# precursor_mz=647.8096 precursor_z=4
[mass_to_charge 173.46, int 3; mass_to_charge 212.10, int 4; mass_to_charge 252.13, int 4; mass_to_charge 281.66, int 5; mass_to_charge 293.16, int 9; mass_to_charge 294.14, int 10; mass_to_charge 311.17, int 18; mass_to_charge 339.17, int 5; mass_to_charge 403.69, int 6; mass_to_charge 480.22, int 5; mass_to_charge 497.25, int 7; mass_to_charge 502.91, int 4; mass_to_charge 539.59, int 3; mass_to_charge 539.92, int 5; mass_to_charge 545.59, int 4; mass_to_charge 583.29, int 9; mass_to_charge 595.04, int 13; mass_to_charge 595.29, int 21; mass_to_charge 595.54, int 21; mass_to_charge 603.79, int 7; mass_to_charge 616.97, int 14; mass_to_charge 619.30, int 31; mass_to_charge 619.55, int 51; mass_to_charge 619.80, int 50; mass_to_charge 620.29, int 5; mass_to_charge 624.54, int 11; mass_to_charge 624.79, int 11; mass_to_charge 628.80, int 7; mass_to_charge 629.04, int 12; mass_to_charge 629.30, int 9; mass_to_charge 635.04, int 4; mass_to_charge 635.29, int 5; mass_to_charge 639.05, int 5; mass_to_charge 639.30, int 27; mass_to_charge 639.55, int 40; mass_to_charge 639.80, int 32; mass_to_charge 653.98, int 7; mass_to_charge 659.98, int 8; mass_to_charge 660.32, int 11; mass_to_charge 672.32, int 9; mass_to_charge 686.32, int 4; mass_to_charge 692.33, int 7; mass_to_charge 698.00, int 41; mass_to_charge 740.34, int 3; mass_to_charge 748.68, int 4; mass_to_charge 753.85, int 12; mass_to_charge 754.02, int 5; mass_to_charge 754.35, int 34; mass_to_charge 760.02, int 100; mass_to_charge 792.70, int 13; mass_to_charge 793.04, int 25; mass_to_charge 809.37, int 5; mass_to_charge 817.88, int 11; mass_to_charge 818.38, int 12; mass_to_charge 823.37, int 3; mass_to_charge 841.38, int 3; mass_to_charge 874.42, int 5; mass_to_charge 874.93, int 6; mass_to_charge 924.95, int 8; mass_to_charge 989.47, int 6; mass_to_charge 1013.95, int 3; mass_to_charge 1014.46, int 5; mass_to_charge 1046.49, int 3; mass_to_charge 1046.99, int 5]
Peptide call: NPVWNETLQYHGITEEDMQRK (0.99)
Formula: C112H170N32O37S
Monoisotopic mass: 2587.2125 Da
Matched intensity: 69%
Protein match: Rabphilin-3A (Rph3a, P47708)
Position in protein: 443-463
Protein's organism: Mus musculus
Stretches of unproven order: G12-E15, M18-K21
Peaks accounted for: b2 = 212.10, y4(2+) = 281.66, b3-H2O = 293.16, b3-NH3 = 294.14, b3 = 311.17, y5(2+) = 339.17, y6(2+) = 403.69, b4-NH3 = 480.22, b4 = 497.25, y12(3+) = 502.91, y13(3+) = 545.59, y14(3+) = 583.29, y19(4+) = 595.04, y19(4+) isotope = 595.29, y19(4+) 2nd isotope = 595.54, y10(2+) = 603.79, y15(3+) = 616.97, y20(4+) = 619.30, y20(4+) isotope = 619.55, y20(4+) 2nd isotope = 619.80, y16(3+) = 659.98, y5-NH3 = 660.32, y11(2+) = 672.32, y17(3+) = 698.00, b6 = 740.34, y12(2+) = 753.85, y18(3+) = 760.02, y19(3+) = 793.04, y13-NH3(2+) = 809.37, y13(2+) = 817.88, y13(2+) isotope = 818.38, b7-H2O = 823.37, b7 = 841.38, y14(2+) = 874.42, y14(2+) isotope = 874.93, y15(2+) = 924.95, y16(2+) = 989.47, b17(2+) = 1013.95, b17(2+) isotope = 1014.46, y17(2+) = 1046.49, y17(2+) isotope = 1046.99

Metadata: The material is from Mus musculus. Synaptosomes/microsomes isolated by sucrose-gradient centrifugation, cross-linked with 1 mM DSSO, reduced, alkylated, Lys-C/trypsin digested, SCX fractionated; C18 reversed-phase LC on Orbitrap with CID-MS2-MS3-ETD-MS2 acquisition. Experimental condition: run type: fraction series; strain: C57BL/6; material: hippocampus; extract: synaptosome fraction; treatment: DSSO cross-linking; fraction: SCX fraction 17. The protease used was trypsin. The fragmentation method was CID, and the measurements were made on LTQ Orbitrap Elite.